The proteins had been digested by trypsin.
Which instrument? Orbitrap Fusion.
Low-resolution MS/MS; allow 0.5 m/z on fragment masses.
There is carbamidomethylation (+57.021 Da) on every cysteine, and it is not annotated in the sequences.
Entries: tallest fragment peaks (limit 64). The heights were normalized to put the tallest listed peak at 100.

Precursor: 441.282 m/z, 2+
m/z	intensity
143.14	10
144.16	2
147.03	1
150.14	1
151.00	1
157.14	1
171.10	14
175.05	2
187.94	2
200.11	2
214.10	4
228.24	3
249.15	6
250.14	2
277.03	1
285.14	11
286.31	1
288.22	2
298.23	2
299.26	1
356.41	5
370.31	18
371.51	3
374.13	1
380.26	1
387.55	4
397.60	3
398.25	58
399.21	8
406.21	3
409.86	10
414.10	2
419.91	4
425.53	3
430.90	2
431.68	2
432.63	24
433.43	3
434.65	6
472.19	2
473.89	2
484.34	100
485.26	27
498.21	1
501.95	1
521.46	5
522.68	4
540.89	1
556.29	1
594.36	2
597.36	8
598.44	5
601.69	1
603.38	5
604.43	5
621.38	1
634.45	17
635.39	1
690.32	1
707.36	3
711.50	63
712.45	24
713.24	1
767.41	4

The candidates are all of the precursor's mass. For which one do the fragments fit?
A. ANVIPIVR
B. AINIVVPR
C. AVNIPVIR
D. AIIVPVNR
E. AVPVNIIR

C

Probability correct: 0.99
Annotated peaks: 484.34 y4, 597.36 y5, 711.50 y6, 356.41 y6++, 171.10 b2, 285.14 b3, 398.25 b4, 707.36 b7, 143.14 a2, 370.31 y3-NH3 or a4, 399.21 b4 isotope, 485.26 y4 isotope, 712.45 y6 isotope